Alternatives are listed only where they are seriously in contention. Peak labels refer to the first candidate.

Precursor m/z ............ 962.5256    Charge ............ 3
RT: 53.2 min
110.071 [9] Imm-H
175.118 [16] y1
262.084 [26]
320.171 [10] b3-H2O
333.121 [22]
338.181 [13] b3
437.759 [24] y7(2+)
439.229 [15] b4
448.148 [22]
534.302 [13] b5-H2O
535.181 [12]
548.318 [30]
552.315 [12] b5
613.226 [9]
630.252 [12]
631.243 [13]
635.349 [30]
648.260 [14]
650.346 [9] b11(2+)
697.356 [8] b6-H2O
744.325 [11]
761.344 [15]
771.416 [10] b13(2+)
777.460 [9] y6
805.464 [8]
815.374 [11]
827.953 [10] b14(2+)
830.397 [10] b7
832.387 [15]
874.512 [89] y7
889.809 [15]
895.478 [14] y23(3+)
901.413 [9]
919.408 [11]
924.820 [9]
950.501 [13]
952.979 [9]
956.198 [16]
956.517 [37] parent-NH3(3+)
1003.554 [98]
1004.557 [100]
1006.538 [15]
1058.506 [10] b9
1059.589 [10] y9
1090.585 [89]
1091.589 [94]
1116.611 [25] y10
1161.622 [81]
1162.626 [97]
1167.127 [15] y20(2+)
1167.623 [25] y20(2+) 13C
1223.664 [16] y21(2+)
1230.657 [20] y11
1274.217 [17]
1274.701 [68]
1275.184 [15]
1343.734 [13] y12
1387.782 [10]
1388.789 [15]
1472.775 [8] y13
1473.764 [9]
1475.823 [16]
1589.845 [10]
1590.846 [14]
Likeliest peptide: ISHTLYDLDKIIELNGGQPPLTYKR selected as M+1
Probability: 90%
PTMs: none; Molecular formula: C131H210N34O39; Monoisotopic mass: 2883.5494 Da; Matched intensity: 29%; Source protein: Cryptochrome-1 (CRY1, Q16526); Position in protein: 128-152; Organism: Homo sapiens; Measured neutral mass: 2884.555 Da (M+1 peak); Order not shown by the fragments: I1-S2, Y6-D7, L8-D9, K10-I11, G17-Q18, P20-K24
Probable second peptide in the scan: M[Oxidation]NANSLLASPTGLSPYLR, 2+, precursor 960.99. Ions: b2 262.084, b3 333.121, y4 548.318, y5 635.349, y9 1003.554, y10 1090.585, y11 1161.622, y12 1274.701, y13 1387.782

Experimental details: This sample is of Homo sapiens origin. Cleaved with trypsin. Fragmented by HCD.